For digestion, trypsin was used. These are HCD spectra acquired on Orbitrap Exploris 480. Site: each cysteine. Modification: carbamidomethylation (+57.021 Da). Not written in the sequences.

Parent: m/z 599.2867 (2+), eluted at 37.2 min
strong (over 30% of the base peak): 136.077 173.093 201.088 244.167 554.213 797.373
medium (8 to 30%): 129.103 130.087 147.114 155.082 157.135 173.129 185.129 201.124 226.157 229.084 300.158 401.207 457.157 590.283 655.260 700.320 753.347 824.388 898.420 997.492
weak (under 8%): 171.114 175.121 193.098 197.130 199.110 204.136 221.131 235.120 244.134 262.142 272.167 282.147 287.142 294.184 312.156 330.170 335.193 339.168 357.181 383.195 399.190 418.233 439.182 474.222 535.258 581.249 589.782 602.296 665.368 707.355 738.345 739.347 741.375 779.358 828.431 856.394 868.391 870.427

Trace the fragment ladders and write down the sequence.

A neutral mass of 1196.559 Da follows from the precursor at m/z 599.2867 with charge 2+.

y ions: C-terminus first, starting mass water plus a proton (19.018):
y1 147.114: +128.096 = K
y2 244.167: +97.053 = P
y4 474.222: +230.055 = possibly D + D
y6 700.320: +226.098 = tentatively E + P, order unknown
y7 797.373: +97.053 = P
y8 898.420: +101.047 = T
y9 997.492: +99.072 = V
Last y ion to whole peptide (MH+): 200.07 = tentatively A + E, order unknown

b ladder (N-terminus first), start = proton (1.007):
b2 201.088: +200.081 = tentatively A + E, order unknown
b3 300.158: +99.070 = V
b4 401.207: +101.049 = T

What the steps support is [200.081]VTP[226.098][230.055]PK; they leave the rest open.

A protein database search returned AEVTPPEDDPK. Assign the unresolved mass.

200.081: AE, 200.080 by calculation
226.098: PE, 226.095 by calculation
230.055: DD, 230.054 by calculation
Total: 1196.556 Da calculated, 1196.559 Da from the precursor.

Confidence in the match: 99%
Fragment ions: 147.114 (y(1)) | 244.167 (y(2)) | 474.222 (y(4)) | 700.320 (y(6)) | 797.373 (y(7)) | 399.190 (y(7)^2) | 898.420 (y(8)) | 997.492 (y(9)) | 201.088 (b(2)) | 300.158 (b(3)) | 401.207 (b(4)) | 129.103 (y(1)-H2O) | 130.087 (y(1)-NH3) | 226.157 (y(2)-H2O) | 779.358 (y(7)-H2O) | 282.147 (b(3)-H2O) | 383.195 (b(4)-H2O) | 173.093 (a(2)) | 590.283 (prec-H2O^2) | 171.114 (int(TP-CO)) | 173.129 (int(VT-CO)) | 199.110 (int(TP)) | 201.124 (int(VT)) | 312.156 (int(EVT-H2O)) | 330.170 (int(EVT)) | 439.182 (int(PPED)) | 457.157 (int(PEDD)) | 554.213 (int(PPEDD))